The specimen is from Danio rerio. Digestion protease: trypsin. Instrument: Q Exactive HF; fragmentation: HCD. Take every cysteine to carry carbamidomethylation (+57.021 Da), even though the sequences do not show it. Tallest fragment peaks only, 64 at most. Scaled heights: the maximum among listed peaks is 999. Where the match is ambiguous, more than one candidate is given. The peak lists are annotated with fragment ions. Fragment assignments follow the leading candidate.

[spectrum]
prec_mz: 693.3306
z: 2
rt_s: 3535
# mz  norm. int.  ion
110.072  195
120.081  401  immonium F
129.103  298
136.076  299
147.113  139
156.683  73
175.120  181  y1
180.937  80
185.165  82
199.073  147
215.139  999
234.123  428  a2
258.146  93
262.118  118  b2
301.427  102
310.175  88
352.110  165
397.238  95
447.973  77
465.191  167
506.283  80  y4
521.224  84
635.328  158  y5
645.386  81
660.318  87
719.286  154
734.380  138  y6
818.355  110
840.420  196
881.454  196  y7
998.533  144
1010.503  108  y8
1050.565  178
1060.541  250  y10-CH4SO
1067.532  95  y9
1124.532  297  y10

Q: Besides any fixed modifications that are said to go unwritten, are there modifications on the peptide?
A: Yes. Mods: oxidation on M10.

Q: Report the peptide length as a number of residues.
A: 12 residues.

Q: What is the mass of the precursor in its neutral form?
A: A neutral mass of 1384.647 Da follows from (m/z − 1.00728) × 2.

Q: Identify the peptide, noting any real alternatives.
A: NFGGEFVEAM[Oxidation]IR [0.99]